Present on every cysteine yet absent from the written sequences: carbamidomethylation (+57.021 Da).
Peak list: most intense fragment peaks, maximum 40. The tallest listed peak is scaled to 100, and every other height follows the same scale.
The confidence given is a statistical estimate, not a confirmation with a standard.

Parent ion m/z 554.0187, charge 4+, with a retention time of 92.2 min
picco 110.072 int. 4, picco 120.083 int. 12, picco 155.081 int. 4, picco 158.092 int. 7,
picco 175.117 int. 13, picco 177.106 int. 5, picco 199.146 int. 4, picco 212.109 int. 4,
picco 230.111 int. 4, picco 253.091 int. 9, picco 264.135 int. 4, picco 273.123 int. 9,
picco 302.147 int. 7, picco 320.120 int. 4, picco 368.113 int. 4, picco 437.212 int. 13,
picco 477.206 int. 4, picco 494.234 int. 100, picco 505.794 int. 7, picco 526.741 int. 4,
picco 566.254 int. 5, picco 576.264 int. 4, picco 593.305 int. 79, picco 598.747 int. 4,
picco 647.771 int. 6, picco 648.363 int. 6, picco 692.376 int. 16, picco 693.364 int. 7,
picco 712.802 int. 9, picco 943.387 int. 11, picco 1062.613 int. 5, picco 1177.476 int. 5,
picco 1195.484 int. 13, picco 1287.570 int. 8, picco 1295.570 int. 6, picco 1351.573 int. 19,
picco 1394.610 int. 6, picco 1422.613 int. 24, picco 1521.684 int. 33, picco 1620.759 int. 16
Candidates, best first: {"PGFLM[Oxidation]EHDHDVGAVVVGFDR": "confident, 98%"}
PTMs: oxidation on M5
Formula: C98H145N27O30S
Precursor mass error: +3.9 ppm
Matched intensity: 83%
Cleavages seen: 12 of 19
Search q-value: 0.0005
Observed mass: 2212.046 Da
Fragment matches: 494.234: y4; 593.305: y5; 1521.684: b14; 1422.613: b13; 1351.573: b12; 1620.759: b15; 692.376: y6; 175.117: y1; 437.212: y3; 1195.484: b10; 120.083: immonium F; 943.387: b8; 253.091: int HD; 273.123: y2-NH3; 1287.570: b12-CH4SO; 302.147: b3; 158.092: y1-NH3; 1394.610: a13; 647.771: b11²⁺; 1177.476: b10-H2O; 477.206: y4-NH3; 155.081: b2; 110.072: immonium H

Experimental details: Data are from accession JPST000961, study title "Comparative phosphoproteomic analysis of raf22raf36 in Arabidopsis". The specimen is from Arabidopsis thaliana. The protease here was trypsin. Instrument used: TripleTOF 5600.